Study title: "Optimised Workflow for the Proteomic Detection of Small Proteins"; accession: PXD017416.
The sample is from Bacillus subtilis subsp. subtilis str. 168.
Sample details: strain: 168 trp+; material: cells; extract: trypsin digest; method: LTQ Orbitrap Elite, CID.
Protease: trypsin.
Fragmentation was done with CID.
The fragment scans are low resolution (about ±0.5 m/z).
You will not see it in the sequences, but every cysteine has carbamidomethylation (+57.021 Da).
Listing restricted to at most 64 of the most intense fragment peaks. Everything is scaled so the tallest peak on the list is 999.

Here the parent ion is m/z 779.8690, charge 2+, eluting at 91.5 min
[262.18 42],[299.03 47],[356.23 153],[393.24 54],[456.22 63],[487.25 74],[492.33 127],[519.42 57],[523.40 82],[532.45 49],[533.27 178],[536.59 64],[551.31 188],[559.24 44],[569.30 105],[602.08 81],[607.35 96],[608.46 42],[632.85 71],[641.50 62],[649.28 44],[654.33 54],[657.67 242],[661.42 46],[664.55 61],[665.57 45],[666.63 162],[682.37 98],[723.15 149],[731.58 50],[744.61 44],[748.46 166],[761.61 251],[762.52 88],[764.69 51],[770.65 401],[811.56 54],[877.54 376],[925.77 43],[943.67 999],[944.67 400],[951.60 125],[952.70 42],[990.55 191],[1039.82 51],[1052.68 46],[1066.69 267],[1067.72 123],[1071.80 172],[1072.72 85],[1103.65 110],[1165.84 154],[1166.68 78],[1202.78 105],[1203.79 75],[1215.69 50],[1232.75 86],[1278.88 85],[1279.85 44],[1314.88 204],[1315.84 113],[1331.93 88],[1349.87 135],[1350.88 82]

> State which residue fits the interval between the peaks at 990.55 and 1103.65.
The match is leucine or isoleucine (L/I): gap 113.10, residue mass 113.08.

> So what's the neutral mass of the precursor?
1557.723 Da, which is the difference m/z − 1.00728 multiplied by 2.

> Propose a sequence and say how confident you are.
YYELIESEELDR
How sure: near certain
Not ruled out: none

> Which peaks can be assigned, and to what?
b3 (456.22), y4 (532.45), b4-H2O (551.31), b4 (569.30), y5 (661.42), b5-H2O (664.55), b5 (682.37), y6 (748.46), p-H2O 2+ (770.65), b6 (811.56), y7 (877.54), y8 (990.55), y9 (1103.65), y10-NH3 (1215.69), y10 (1232.75)

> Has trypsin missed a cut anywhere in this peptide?
There are none.

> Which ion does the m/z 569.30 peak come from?
That peak, m/z 569.30, is b4: the first 4 residues (YYEL), charge 1+.

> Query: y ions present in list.
y4, y5, y6, y7, y8, y9 and y10.

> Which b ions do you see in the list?
b3, b4, b5 and b6.